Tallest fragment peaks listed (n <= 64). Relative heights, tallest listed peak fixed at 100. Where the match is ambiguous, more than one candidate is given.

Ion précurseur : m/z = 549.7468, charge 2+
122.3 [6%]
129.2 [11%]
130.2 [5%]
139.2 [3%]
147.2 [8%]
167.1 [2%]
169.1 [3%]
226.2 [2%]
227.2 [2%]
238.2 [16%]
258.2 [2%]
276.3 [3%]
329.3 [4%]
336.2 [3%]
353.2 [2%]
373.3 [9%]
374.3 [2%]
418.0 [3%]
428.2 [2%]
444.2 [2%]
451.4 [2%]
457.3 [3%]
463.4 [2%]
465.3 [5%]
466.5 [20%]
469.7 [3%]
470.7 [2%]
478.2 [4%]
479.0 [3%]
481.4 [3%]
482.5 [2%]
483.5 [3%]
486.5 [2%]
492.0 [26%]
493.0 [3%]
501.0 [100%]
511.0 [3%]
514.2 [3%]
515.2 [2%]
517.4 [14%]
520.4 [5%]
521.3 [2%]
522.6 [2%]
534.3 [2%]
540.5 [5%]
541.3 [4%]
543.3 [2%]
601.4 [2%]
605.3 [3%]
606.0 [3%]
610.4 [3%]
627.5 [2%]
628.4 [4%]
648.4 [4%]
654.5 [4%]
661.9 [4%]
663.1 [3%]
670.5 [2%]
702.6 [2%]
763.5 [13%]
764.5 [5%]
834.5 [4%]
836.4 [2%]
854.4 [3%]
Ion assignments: y1 +K (147.2) | y2 +E (276.3) | y3 +P (373.3) | y4 +F (520.4) | y5 +K (648.4) | y6 +D (763.5) | y7 +A (834.5) | y8^2 +P (466.5) | b3 +S[+79.9663]PA (336.2) | y1-H2O (129.2) | y2-H2O (258.2) | b2-H3PO4 (167.1) | b3-H3PO4 (238.2) | b4-H3PO4 (353.2) | b5-H3PO4 (481.4) | b6-H3PO4 (628.4) | b8-H3PO4 (854.4) | prec-H3PO4^2 (501.0) | y3 13C (374.3) | y4 13C (521.3) | y6 13C (764.5)
Candidate peptides:
1) S[+79.9663]PADKFPEK, 90%
Modified residues: phosphorylation on S1
Elemental formula: C46H72N11O18P
Error: -0.4 ppm
Matched intensity: 58%
Observed mass: 1097.479 Da

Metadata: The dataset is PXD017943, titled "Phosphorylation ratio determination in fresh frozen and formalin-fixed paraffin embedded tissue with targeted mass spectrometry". The biological source of the sample is Homo sapiens. Recorded for this sample: material: formalin-fixed paraffin-embedded brain tissue; clinical group: normal brain. The instrument in this experiment was Orbitrap Fusion Lumos. MS2 resolution: low (0.5 m/z tolerance).